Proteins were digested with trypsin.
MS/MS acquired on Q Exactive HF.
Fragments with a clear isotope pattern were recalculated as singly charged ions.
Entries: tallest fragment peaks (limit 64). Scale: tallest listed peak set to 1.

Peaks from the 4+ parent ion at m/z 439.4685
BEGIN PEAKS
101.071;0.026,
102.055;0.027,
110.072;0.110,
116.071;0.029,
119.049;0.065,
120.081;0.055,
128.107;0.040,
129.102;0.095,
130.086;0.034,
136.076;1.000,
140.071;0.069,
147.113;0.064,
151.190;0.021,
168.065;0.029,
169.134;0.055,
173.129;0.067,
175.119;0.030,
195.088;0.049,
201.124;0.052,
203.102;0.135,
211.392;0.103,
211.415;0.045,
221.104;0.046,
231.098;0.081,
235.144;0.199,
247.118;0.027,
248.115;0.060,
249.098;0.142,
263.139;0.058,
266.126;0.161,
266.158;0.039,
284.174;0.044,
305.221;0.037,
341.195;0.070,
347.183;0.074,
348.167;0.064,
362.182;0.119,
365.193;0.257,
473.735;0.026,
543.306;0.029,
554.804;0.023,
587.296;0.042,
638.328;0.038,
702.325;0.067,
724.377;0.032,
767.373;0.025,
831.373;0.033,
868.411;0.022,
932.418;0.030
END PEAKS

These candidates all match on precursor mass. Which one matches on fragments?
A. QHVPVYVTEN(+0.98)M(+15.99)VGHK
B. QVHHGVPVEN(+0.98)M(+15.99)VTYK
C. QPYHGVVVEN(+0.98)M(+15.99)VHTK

Chosen: A (QHVPVYVTEN(+0.98)M(+15.99)VGHK).

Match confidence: 0.99
Matched peaks: 101.071 a1, 102.055 imm E, 110.072 imm H, 129.102 y1-H2O, 130.086 y1-NH3, 136.076 imm Y, 147.113 y1, 173.129 internal VT-CO, 195.088 internal GH, 201.124 internal VT, 203.102 internal TE-CO, 231.098 internal TE, 235.144 internal VY-CO, 248.115 b2-H2O, 249.098 b2-NH3, 263.139 internal VY, 266.126 b2, 284.174 y2, 341.195 y3, 347.183 b3-H2O, 348.167 b3-NH3, 365.193 b3, 543.306 b5-H2O, 587.296 y5, 638.328 y6-CH4SO, 702.325 y6, 724.377 b6, 767.373 y7-CH4SO, 831.373 y7, 932.418 y8